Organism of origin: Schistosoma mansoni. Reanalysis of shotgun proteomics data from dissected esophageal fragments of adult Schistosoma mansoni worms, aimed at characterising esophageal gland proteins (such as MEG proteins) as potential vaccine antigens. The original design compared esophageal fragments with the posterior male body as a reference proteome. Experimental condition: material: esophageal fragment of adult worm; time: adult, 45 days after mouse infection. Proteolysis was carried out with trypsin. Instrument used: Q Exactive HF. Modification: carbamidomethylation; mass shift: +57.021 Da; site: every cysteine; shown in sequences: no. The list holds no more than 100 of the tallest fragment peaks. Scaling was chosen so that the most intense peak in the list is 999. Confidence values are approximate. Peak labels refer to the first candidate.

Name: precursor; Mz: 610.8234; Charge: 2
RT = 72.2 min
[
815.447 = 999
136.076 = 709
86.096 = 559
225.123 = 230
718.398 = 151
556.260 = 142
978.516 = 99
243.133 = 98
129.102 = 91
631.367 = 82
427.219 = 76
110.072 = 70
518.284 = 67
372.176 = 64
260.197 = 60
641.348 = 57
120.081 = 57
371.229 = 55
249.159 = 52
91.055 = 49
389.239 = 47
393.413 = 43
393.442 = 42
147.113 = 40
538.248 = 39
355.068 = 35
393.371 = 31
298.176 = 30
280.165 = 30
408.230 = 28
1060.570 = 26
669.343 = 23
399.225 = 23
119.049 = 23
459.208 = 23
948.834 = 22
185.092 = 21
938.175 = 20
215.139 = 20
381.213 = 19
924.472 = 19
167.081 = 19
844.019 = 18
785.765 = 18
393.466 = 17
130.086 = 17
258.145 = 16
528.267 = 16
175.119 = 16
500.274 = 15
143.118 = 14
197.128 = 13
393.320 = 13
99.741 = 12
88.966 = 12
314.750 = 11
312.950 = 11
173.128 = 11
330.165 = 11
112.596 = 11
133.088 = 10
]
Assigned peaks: y7 = 815.447, immonium Y = 136.076, immonium L/I = 86.096, b2-H2O = 225.123, y6 = 718.398, int. PSLEE = 556.260, y8 = 978.516, b2 = 243.133, y1-H2O = 129.102, y5 = 631.367, int. PSLE = 427.219, y4 = 518.284, int. LEE = 372.176, y2 = 260.197, y3-H2O = 371.229, y3 = 389.239, y1 = 147.113, int. PSL = 298.176, int. PSL-H2O = 280.165, y7++ = 408.230, int. PSLEEL = 669.343, y7-H2O++ = 399.225, int. SLEE = 459.208, int. PS = 185.092, a2 = 215.139, int. PS-H2O = 167.081, y1-NH3 = 130.086, y4-H2O = 500.274, int. SLE = 330.165
Peptide: (+42.01)-SLYPSLEELK
Posterior probability: 99%
Other possibilities: none
Chemical formula: C56H89N11O19
Calculated monoisotopic mass: 1219.6336 Da
Precursor error: -1.1 ppm
Backbone bonds with an ion: 8 of 9
Protein: Putative syntenin (G4VM57)
Position in protein: 2-11
Species: Schistosoma mansoni
Observed mass: 1219.632 Da
Stretches of unproven order: S1-L2